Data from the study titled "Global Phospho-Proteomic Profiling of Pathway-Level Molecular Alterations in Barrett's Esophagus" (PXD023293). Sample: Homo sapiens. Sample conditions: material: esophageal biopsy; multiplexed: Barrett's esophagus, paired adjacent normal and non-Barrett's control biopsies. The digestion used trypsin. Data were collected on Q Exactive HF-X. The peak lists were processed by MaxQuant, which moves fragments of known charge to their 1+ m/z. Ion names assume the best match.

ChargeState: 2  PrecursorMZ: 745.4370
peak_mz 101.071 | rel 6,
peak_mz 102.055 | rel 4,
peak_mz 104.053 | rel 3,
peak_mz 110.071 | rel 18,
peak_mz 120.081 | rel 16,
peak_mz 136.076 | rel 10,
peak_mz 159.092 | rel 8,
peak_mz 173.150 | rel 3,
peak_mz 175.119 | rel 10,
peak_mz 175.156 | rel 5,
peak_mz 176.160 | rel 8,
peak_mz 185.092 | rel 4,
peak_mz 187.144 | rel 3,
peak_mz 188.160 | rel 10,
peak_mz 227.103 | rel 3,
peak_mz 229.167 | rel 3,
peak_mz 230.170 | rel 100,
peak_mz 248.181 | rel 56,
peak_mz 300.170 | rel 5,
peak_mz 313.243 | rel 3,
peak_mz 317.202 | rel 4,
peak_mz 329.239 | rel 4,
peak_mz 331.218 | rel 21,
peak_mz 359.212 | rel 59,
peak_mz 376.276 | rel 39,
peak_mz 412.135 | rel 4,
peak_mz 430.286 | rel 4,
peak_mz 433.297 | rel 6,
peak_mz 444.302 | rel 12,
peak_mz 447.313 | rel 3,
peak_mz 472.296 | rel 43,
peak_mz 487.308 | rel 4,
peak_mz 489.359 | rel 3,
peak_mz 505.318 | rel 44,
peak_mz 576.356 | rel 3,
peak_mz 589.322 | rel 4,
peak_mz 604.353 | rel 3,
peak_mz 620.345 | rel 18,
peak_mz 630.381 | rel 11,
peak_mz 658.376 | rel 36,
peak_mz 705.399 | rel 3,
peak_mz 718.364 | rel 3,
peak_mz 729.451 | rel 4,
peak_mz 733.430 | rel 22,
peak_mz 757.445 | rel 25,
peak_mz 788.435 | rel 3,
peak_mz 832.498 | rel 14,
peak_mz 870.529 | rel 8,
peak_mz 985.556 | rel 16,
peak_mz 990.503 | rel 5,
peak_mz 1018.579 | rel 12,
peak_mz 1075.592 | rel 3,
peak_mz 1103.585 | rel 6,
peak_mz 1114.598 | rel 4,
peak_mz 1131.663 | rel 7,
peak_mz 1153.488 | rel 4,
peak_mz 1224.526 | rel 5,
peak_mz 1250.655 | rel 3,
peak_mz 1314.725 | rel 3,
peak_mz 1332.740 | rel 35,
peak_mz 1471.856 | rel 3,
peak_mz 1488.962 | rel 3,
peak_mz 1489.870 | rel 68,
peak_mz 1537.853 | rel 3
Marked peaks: [(230.17, "whole tag"), (1489.87, "precursor"), (359.21, "b1"), (505.32, "y2"), (472.30, "b2"), (376.28, "y1"), (658.38, "b3"), (757.45, "b4"), (733.43, "y4"), (331.22, "a1"), (620.35, "y3"), (985.56, "b6"), (832.50, "y5"), (444.30, "a2"), (1018.58, "y6"), (630.38, "a3"), (870.53, "b5"), (159.09, "W immonium"), (1131.66, "y7"), (300.17, "internal LW"), (1114.60, "b7"), (729.45, "a4"), (102.06, "E immonium"), (487.31, "y2-18")]
Peptide call: (tmt)-ELWVIDEK(tmt)
Probability: 99%
Molecular formula: C64[13C]8H114N12[15N]2O19
Monoisotopic mass: 1488.8594 Da
Precursor mass error: +0.0 ppm
Matched intensity: 68%
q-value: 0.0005
From protein: Electron transfer flavoprotein-ubiquinone oxidoreductase, mitochondrial (ETFDH, Q16134)
Residues: 277-284
Species: Homo sapiens
Precursor neutral mass: 1488.859 Da
Residues the ladder does not order: none